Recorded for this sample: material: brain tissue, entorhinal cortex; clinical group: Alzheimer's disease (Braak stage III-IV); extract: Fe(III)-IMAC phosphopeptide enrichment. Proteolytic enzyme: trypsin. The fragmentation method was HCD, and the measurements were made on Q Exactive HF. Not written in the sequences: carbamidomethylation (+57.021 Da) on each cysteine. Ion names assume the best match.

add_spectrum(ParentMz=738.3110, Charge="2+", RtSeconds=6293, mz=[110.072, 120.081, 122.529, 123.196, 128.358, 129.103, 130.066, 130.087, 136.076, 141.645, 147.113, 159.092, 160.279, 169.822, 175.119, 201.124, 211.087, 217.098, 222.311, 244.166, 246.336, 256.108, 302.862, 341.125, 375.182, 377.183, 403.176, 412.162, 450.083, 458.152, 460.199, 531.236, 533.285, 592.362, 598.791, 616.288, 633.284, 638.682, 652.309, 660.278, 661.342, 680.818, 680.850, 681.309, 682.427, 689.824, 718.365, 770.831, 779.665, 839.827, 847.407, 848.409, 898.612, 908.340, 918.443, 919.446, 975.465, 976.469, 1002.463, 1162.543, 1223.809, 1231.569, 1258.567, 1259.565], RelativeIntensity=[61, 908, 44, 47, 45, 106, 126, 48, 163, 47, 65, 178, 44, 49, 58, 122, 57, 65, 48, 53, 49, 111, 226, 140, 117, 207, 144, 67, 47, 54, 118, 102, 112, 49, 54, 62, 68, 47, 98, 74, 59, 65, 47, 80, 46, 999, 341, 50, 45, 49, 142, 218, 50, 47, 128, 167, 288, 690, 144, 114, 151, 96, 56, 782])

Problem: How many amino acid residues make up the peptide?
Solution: It has 13 residues.

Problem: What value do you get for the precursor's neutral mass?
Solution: 1474.607 Da [(m/z − 1.00728) × 2].

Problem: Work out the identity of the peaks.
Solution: {"y4": 377.183, "y5 +R": 533.285, "y6 +Q": 661.342, "y7 +G": 718.365, "y8 +E": 847.407, "y9 +A": 918.443, "y10 +G": 975.465, "b2-H3PO4": 217.098, "b3-H3PO4": 403.176, "b4-H3PO4": 460.199, "b5-H3PO4": 531.236, "b6-H3PO4": 660.278, "imm F": 120.081, "imm W": 159.092}

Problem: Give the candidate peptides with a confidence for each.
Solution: FS[Phospho]WGAEGQRPGFG
ID confidence: 99%
Other candidates: none